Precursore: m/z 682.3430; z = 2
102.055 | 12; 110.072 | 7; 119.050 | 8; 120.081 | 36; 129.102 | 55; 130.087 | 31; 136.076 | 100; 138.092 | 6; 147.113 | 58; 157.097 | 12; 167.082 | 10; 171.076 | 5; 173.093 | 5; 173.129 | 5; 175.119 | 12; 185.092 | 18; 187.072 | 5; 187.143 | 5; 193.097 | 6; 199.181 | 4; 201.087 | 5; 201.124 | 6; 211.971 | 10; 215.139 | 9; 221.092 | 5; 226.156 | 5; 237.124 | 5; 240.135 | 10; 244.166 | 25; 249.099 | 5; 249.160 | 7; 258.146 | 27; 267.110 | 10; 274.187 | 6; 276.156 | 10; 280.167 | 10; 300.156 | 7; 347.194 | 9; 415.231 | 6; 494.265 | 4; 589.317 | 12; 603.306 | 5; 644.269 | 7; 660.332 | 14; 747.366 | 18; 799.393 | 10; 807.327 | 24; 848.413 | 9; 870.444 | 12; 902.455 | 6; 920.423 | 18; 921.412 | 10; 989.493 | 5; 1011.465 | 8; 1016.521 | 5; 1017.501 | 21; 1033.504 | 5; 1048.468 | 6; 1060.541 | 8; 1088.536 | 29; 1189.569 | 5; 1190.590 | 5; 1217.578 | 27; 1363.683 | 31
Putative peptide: ADLLDRDAFAEK
Match confidence: almost certain, 99%
Calculated monoisotopic mass: 1362.6779 Da | Mass error: -4.8 ppm | Explained intensity: 46% | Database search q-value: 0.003 | Protein: Adenylosuccinate synthetase (purA, P29726) | Location: 148-159 | Observed mass: 1362.671 Da | Specificity: one end was not made by the enzyme | Residues the ladder does not order: A1-D2, L4-D7
Marked peaks: y1 147.113, y2 276.156, y3 347.194, y4 494.265, y10²⁺ 589.317, b2 187.072, b3 300.156, b7 799.393, b8 870.444, b9 1017.501, b10 1088.536, b11 1217.578, y1-H2O 129.102, y1-NH3 130.087, y2-H2O 258.146, a10 1060.541, precursor 1363.683, imm. E 102.055, imm. F 120.081

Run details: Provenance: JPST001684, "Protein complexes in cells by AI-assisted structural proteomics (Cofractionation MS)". The sample material stems from Bacillus subtilis subsp. subtilis str. 168. Sample details: strain: 168. The peptides result from digestion with trypsin. The instrument was Q Exactive.